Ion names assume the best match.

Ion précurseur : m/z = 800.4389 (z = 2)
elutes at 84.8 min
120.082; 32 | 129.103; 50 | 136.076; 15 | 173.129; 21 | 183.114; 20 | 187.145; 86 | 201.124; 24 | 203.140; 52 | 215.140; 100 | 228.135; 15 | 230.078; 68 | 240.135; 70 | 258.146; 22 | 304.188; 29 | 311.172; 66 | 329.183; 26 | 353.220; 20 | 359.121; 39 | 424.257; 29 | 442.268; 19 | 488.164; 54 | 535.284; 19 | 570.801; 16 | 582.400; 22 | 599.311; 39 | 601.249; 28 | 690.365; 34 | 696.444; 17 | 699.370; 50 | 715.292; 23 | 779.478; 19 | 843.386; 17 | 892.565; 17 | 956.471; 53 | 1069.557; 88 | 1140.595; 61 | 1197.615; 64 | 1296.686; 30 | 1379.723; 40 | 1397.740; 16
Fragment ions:
203.140	y2 +IA
304.188	y3 +T
230.078	b2 +ND
359.121	b3 +E
488.164	b4 +E
601.249	b5 +L
715.292	b6 +N
843.386	b7 +K
956.471	b8 +L
1069.557	b9 +L
535.284	b9++
1140.595	b10 +A
570.801	b10++
1197.615	b11 +G
599.311	b11++
1296.686	b12 +V
1397.740	b13 +T
699.370	b13++
442.268	y5-H2O
1379.723	b13-H2O
690.365	b13-H2O++
173.129	int. VT-CO
183.114	int. VT-H2O
187.145	int. TI-CO
201.124	int. VT
215.140	int. TI
228.135	int. LN
240.135	int. GVT-H2O
258.146	int. GVT
329.183	int. AGVT
Best candidate: NDEELNKLLAGVTIA (prob. 0.99)
PTMs: none
Formula: C69H118N18O25
Mass error: +7.3 ppm
Share of listed intensity explained: 81%
Bonds covered: 12 of 14
Observed mass: 1598.863 Da
Peptide ends: one end was not made by the enzyme

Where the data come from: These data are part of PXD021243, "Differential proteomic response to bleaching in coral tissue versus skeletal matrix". Experimental condition: organism: Montipora capitata; material: skeletal matrix; treatment: non-bleached. enzyme=trypsin. Acquisition details: instrument Q Exactive, fragmentation HCD.